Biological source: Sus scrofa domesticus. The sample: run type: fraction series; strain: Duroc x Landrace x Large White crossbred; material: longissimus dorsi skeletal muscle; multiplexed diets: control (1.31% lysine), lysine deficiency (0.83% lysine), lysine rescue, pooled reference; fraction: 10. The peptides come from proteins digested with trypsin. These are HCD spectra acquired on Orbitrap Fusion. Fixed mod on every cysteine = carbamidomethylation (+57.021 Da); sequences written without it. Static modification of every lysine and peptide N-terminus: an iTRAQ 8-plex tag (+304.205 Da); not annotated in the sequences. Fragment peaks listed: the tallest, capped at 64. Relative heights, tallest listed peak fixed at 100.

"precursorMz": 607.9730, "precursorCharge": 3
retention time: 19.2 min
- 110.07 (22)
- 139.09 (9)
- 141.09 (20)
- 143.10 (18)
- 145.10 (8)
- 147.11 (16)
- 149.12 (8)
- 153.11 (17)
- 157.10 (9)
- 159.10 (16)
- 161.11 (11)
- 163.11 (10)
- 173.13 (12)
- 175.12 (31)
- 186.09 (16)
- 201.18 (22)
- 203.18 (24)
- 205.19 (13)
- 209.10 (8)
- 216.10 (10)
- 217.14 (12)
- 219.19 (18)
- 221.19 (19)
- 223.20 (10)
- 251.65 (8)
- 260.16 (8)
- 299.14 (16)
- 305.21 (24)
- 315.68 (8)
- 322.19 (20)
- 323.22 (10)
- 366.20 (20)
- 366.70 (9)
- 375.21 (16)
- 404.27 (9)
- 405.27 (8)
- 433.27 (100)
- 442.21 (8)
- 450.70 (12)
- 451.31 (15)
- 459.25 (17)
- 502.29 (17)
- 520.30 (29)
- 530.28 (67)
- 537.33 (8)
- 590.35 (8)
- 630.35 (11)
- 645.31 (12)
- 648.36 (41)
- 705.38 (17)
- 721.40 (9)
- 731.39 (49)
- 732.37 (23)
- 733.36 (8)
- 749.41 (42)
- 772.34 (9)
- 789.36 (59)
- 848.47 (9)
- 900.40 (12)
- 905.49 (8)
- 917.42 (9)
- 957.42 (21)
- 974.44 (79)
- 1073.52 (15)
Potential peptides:
1. QSQTVGQGSDAHFR, probability 99%
Mods: only the fixed ones
Calculated mass: 1820.9072 Da
Explained intensity: 61%
Bonds covered: 12 of 13
Residues the ladder does not order: G8-S9
Peak identities: immonium H = 110.07, internal VG = 157.10, y1 = 175.12, internal GQ = 186.09, internal AH = 209.10, internal SQ = 216.10, y2 = 322.19, a1 = 405.27, b1 = 433.27, y3-NH3 = 442.21, y8-NH3(2+) = 450.70, y3 = 459.25, b2-H2O = 502.29, b2 = 520.30, y4 = 530.28, b3-H2O = 630.35, y5 = 645.31, b3 = 648.36, b4-H2O = 731.39, b4 = 749.41, y7-NH3 = 772.34, y7 = 789.36, b5 = 848.47, y8-NH3 = 900.40, b6 = 905.49, y8 = 917.42, y9-NH3 = 957.42, y9 = 974.44, y10 = 1073.52